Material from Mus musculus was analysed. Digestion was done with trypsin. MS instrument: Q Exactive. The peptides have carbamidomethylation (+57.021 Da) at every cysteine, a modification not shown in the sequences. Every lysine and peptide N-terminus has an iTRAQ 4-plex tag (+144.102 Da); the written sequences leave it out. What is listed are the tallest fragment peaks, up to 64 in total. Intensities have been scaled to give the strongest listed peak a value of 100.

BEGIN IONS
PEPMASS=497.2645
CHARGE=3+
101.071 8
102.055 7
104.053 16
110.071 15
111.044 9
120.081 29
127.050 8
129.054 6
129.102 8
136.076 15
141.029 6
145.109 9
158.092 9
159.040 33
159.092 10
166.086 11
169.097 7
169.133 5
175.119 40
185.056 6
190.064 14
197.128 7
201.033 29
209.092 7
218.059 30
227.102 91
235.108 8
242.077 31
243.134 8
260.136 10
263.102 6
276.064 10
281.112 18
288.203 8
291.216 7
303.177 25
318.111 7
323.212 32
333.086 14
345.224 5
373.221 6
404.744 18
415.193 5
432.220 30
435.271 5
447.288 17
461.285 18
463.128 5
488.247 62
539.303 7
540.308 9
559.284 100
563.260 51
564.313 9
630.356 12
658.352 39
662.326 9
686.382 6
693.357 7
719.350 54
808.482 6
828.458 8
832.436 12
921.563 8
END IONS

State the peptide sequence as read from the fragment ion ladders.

Converting the precursor at m/z 497.2645 (3+) to neutral mass gives 1488.772 Da.

y ions, from the C-terminus, starting at water plus a proton (19.018):
y1 175.119: +156.101 = R
y? 303.177: +128.058 = a gap (could be Q, or A + G, in either order)
y? 432.220: +129.043 = E
y? 563.260: +131.040 = M
y? 662.326: +99.066 = V
y? 719.350: +57.024 = G
y? 832.436: +113.086 = L/I
From the last y ion to the intact peptide (MH+): 657.34 = residues left unassigned

With a proton (1.007) as the starting point, the b ladder from the N-terminus reads:
b1 260.136: +259.129 = D with the terminal +144.10
b2 373.221: +113.085 = L/I
b3 488.247: +115.026 = D
b4 559.284: +71.037 = A
b5 658.352: +99.068 = V
b7 828.458: +170.106 = a gap (could be A + V, or G + L/I, in either order)

So far the sequence reads DLDAVLGVME<128.058>R, with masses in place of the unread parts. I and L are not distinguished.

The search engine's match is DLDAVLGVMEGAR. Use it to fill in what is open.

Gap 128.058 -> GA (128.059)
Total: 1488.773 Da calculated, 1488.772 Da from the precursor.

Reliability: very strong
Marked peaks: E immonium = 102.055; M immonium = 104.053; cleaved tag = 145.109; y1-NH3 = 158.092; y1 = 175.119; b1 = 260.136; y3 = 303.177; internal MEG = 318.111; a2 = 345.224; b2 = 373.221; y4-NH3 = 415.193; y4 = 432.220; b3 = 488.247; b4 = 559.284; y5 = 563.260; a5 = 630.356; b5 = 658.352; y6 = 662.326; y7 = 719.350; b7 = 828.458; y8 = 832.436